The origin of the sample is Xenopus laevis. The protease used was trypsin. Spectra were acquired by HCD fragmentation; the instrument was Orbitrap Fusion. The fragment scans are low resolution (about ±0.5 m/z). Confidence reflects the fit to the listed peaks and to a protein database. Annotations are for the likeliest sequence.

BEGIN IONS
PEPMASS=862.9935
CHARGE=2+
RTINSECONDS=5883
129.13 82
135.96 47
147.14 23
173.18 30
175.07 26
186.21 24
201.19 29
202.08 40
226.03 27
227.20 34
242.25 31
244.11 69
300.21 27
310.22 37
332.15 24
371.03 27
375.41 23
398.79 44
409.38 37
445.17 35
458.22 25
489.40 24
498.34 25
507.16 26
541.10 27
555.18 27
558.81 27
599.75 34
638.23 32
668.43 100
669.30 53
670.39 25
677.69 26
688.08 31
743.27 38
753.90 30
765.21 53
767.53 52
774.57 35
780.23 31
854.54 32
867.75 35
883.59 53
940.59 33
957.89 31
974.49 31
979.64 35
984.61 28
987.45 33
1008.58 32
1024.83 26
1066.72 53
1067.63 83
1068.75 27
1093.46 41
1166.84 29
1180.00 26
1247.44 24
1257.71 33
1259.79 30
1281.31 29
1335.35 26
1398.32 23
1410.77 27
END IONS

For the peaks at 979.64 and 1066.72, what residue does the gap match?
The two peaks differ by 87.08; this matches serine (S), residue mass 87.03.

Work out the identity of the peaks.
y1-18 at 129.13 | y1 at 147.14 | b2 at 202.08 | y2-18 at 242.25 | b3-17 at 300.21 | b4 at 445.17 | y4 at 458.22 | y6 at 668.43 | y6 13C at 669.30 | y7 at 767.53 | y9 at 979.64 | y10 at 1066.72

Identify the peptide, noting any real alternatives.
NSDQDVSLVVPLVVLK
Confidence in the match: 99%

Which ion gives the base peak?
m/z 668.43, ion y6, the last 6 residues (PLVVLK), charge 1+.

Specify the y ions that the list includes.
y1, y4, y6, y7, y9 and y10.

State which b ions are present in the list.
b2 and b4.

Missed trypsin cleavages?
None.